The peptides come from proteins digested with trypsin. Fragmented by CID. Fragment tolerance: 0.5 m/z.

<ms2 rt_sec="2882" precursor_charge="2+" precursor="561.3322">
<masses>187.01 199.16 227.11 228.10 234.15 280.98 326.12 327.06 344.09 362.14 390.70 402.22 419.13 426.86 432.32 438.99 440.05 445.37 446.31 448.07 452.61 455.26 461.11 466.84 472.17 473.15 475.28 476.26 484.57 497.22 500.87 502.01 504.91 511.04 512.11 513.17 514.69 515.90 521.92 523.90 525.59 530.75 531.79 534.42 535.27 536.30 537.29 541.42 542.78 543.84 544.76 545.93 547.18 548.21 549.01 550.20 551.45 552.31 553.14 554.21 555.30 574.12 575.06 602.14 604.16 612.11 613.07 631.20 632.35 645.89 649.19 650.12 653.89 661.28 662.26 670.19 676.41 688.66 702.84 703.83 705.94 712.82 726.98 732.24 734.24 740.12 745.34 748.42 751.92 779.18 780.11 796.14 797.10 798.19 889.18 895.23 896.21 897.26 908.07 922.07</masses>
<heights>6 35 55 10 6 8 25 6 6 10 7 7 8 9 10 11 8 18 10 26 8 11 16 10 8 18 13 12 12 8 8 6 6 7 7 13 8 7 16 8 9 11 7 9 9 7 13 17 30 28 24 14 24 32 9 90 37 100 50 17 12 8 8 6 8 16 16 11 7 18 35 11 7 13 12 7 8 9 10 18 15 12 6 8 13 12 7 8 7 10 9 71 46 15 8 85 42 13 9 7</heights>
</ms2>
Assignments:
199.16	a2+
227.11	b2+
326.12	b3+
344.09	y3-H2O+
362.14	y3+
448.07	y8++
461.11	y4+
473.15	b4+
548.21	y5+
549.01	y5+ isotope
552.31	prec-H2O++
574.12	b5+
631.20	y6-H2O+
649.19	y6+
650.12	y6+ isotope
661.28	b6+
796.14	y7+
797.10	y7+ isotope
895.23	y8+
896.21	y8+ isotope
Likeliest peptide: LLVFTSVQSK
Confidence: high, 99%
Other candidates: none in contention
Elemental formula: C52H88N12O15 | Theoretical neutral mass: 1120.6492 Da | Error: +0.6 ppm | Explained intensity: 39% | Measured neutral mass: 1120.650 Da